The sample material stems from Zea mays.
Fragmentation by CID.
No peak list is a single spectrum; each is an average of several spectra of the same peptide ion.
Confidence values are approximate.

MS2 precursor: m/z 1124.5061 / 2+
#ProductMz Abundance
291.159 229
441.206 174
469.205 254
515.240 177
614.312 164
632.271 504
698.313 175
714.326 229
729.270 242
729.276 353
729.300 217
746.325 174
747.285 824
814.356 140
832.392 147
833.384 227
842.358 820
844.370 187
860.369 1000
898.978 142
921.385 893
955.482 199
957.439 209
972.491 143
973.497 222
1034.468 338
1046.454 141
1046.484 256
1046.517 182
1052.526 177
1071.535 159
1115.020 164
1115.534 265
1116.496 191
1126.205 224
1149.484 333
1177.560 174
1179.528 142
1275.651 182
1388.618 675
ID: TFGYYDIPAADIPLC(cam)SEC(cam)R [good]
PTMs: carbamidomethylation on C15 and carbamidomethylation on C18
Formula: C99H146N24O32S2
Share of listed intensity explained: 58%
Backbone bonds with an ion: 8 of 18
Residues whose order the peaks leave open: T1-Y4, P13-R19
Fragment ions:
441.206 → a4
469.205 → b4
632.271 → b5
729.276 → b6-H2O
747.285 → b6
832.392 → a7
842.358 → b7-H2O
860.369 → b7
921.385 → y7
957.439 → b8
1034.468 → y8
1115.534 → precursor-H2O(2+)
1149.484 → y9
1388.618 → y12